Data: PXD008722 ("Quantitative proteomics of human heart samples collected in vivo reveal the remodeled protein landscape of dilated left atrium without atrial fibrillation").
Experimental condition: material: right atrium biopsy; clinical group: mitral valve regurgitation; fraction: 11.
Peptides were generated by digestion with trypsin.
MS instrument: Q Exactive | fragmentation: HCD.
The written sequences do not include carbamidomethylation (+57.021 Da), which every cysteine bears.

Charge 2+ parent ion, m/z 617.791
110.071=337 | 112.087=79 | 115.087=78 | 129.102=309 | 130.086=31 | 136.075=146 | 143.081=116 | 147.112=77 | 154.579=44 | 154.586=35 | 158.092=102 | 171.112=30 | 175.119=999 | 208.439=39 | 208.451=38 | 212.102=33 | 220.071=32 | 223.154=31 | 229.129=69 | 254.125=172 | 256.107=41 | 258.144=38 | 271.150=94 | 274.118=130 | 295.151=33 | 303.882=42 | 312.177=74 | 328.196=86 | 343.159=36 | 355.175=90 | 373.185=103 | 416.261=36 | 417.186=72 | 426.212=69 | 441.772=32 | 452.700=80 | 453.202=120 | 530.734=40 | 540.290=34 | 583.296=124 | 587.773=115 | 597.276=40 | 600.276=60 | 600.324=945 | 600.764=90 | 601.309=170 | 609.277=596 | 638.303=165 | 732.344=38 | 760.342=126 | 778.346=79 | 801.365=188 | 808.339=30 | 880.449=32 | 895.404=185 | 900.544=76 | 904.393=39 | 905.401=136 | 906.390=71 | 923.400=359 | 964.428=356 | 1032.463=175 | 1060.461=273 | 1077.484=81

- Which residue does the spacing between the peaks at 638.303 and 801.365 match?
  That is a gap of 163.062, so it matches tyrosine (Y) (residue mass 163.063).

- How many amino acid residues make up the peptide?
  Its length is 8 residues.

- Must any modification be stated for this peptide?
  None to report.

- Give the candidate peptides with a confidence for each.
  NRYYYYHR
ID confidence: 99%

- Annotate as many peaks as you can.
  175.119 [y1], 609.277 [prec-NH3 2+], 923.400 [b6], 964.428 [y6], 110.071 [imm. H], 1060.461 [b7], 801.365 [y5], 895.404 [a6], 1032.463 [a7], 254.125 [b2-NH3], 638.303 [y4], 136.075 [imm. Y], 760.342 [b5], 453.202 [b6-H2O 2+], 158.092 [y1-NH3], 271.150 [b2], 112.087 [imm. R-NH3], 312.177 [y2], 417.186 [b3-NH3], 530.734 [b7 2+], 597.276 [b4], 732.344 [a5], 295.151 [y2-NH3]